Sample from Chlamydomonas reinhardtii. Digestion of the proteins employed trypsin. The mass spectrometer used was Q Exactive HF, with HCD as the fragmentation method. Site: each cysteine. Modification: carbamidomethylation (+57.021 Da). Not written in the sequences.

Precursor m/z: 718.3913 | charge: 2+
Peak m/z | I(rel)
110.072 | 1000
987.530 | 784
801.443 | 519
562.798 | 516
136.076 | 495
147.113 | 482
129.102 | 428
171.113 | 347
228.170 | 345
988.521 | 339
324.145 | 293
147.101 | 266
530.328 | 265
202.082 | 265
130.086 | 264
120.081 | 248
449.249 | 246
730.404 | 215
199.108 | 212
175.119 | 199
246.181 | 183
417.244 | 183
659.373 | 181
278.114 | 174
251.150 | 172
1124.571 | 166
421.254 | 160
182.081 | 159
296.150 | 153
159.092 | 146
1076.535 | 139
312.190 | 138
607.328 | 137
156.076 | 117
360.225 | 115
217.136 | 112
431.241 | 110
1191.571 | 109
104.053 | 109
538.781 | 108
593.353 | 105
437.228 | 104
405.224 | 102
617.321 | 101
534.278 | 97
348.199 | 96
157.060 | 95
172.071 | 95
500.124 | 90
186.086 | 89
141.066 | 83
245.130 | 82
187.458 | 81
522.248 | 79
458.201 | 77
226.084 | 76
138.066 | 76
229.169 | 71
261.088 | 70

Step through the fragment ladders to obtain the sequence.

With m/z 718.3913 and charge 2+, the precursor has a neutral mass of 1434.768 Da.

Reading from the C-terminal end, the y series starts at water plus a proton (19.018):
y1 147.113: +128.095 = K
y2 246.181: +99.068 = V
y3 360.225: +114.044 = N
y4 417.244: +57.019 = G
y5 530.328: +113.084 = L/I
y6 659.373: +129.045 = E
y7 730.404: +71.031 = A
y8 801.443: +71.039 = A
y9 987.530: +186.087 = W
y10 1124.571: +137.041 = H
Difference between MH+ and the last y ion: 311.20 = an unresolved gap

The b series goes from the N-terminus, and its starting value is a proton (1.007):
b2 199.108: +198.101 = a gap (could be P + T, in either order)
b3 312.190: +113.082 = L/I
b4 449.249: +137.059 = H
b ion 1076.535: +627.286 = an unresolved gap
MH+ - H2O - last b ion: 341.23 = an unresolved gap

Combined: <198.101>LHWAAELGNVK. These steps give only the mass of each gap. Leu and Ile weigh the same, so both are written L.

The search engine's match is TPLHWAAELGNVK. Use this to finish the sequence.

TP weighs 198.100, for the gap of 198.101.
Peptide mass: 1434.762 Da (calculated).

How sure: 99%
Peak assignments:
147.11 y1+
246.18 y2+
360.23 y3+
417.24 y4+
530.33 y5+
659.37 y6+
730.40 y7+
801.44 y8+
987.53 y9+
1124.57 y10+
562.80 y10++
199.11 b2+
312.19 b3+
449.25 b4+
1076.54 b10+
538.78 b10++
129.10 y1-H2O+
130.09 y1-NH3+
228.17 y2-H2O+
431.24 b4-H2O+
617.32 b5-H2O+
171.11 a2+
421.25 a4+
172.07 int(GN)
251.15 int(LH)
296.15 int(HW-CO)
324.15 int(HW)
437.23 int(LHW)
458.20 int(WAAE)
534.28 int(PLHW)
110.07 immonium H
159.09 immonium W